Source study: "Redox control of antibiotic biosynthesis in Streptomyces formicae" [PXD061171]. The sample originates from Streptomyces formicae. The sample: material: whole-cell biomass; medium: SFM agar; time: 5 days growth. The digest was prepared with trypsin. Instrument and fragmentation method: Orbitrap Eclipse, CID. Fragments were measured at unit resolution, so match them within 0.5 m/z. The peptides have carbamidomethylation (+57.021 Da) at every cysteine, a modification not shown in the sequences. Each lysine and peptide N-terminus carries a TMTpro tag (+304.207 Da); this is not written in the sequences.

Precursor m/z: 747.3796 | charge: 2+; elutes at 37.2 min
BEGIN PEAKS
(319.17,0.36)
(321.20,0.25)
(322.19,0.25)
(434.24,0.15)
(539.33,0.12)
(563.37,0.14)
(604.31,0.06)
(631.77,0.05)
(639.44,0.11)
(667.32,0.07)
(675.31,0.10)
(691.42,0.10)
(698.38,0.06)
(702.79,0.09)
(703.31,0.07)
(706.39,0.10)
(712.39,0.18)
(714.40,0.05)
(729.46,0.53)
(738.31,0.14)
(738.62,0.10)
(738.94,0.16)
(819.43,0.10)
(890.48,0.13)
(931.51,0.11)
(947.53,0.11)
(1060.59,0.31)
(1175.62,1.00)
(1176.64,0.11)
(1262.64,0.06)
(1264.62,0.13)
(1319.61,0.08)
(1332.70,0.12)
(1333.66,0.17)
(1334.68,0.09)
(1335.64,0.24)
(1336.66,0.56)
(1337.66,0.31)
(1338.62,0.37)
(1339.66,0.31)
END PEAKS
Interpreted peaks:
y3	319.17
y4 or b1	434.24
b2	563.37
y6	604.31
y7	675.31
b3	691.42
parent-H2O 2+	738.31
b4	819.43
b5	890.48
y9	931.51
b6	947.53
y10	1060.59
b8	1175.62
b8 isotope	1176.64
b9	1262.64
b10	1319.61
Top candidate: EEQQAGLDSGR
How sure: 0.99
Modified residues: only the fixed ones
Elemental formula: C54[13C]7H101N17[15N]2O24
Monoisotopic mass: 1492.7442 Da
Mass error: +0.3 ppm
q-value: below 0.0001
Taxon: Streptomyces formicae
Stretches of unproven order: L7-D8